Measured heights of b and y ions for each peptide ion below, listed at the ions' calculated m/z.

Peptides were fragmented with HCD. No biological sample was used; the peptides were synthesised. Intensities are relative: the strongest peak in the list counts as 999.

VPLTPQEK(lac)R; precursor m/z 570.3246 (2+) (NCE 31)
175.119 225 y1+
197.128 344 b2+
310.213 92 b3+
316.672 13 y4++
365.198 166 y5++
375.235 118 y2+
411.260 208 b4+
415.722 99 y6++
472.264 11 y7++
483.269 17 b8++
504.278 39 y3+
520.790 409 y8++
632.336 74 y4+
729.389 999 y5+
765.414 12 b7+
830.437 458 y6+
943.521 298 y7+
1040.573 112 y8+

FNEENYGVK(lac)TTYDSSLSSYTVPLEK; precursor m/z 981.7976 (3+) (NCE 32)
147.113 102 y1+
262.119 92 b2+
276.155 114 y2+
389.239 48 y3+
391.161 72 b3+
425.239 3 y7++
486.292 999 y4+
520.204 25 b4+
585.361 51 y5+
634.247 40 b5+
655.846 9 y12++
686.408 112 y6+
797.310 46 b6+
845.415 4 y15++
849.472 89 y7+
854.332 38 b7+
936.504 147 y8+
953.400 54 b8+
1004.445 1 b17++
1023.536 166 y9+
1136.620 23 y10+
1153.516 29 b9+
1223.652 10 y11+
1229.550 26 b21++
1254.564 25 b10+
1310.684 32 y12+
1355.611 1 b11+
1425.711 26 y13+
1518.675 10 b12+
1633.702 7 b13+
1689.822 8 y15+
1720.734 3 b14+
1790.870 17 y16+

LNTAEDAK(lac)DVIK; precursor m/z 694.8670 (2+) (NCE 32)
147.113 423 y1+
228.134 999 b2+
260.197 210 y2+
329.182 295 b3+
359.265 140 y3+
373.226 17 y6++
400.219 27 b4+
474.292 233 y4+
530.780 6 y9++
565.272 11 b10++
581.304 44 y10++
621.814 5 b11++
644.289 31 b6+
674.408 182 y5+
745.445 308 y6+
860.472 561 y7+
915.442 21 b8+
989.515 728 y8+
1030.469 21 b9+
1060.552 455 y9+
1129.537 8 b10+
1161.600 420 y10+
1275.643 85 y11+

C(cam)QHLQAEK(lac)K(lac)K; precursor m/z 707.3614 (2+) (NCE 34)
147.113 406 y1+
347.229 879 y2+
547.345 445 y3+
563.317 858 y8++
676.388 242 y4+
747.425 633 y5+
875.483 775 y6+
988.567 999 y7+
1125.626 753 y8+

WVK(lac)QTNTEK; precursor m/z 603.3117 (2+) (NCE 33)
147.113 76 y1+
276.155 41 y2+
286.155 100 b2+
377.203 74 y3+
460.738 77 y7++
465.738 14 b7++
486.271 74 b3+
491.246 100 y4+
510.272 28 y8++
592.294 252 y5+
614.330 13 b4+
715.377 7 b5+
720.352 252 y6+
920.468 999 y7+
930.468 18 b7+
1019.537 348 y8+